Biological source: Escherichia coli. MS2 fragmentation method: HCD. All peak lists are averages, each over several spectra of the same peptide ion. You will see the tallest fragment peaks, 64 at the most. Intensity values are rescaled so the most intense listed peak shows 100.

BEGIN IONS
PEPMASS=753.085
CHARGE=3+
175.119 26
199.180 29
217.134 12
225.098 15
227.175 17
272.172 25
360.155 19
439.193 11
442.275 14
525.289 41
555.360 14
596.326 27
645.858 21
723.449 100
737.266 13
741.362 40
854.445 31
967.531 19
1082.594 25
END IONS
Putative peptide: IIEHLRDSGLGVLITDHNVR - 90%
Mods: none
Matched intensity: 50%
Organism: Escherichia coli
Order taken from the database: E3-G11, T15-D16, H17-V19
Explained peaks:
175.119 → y1
199.180 → a2
227.175 → b2
525.289 → y4
596.326 → b11^2
645.858 → b12^2
741.362 → y6
854.445 → y7
967.531 → y8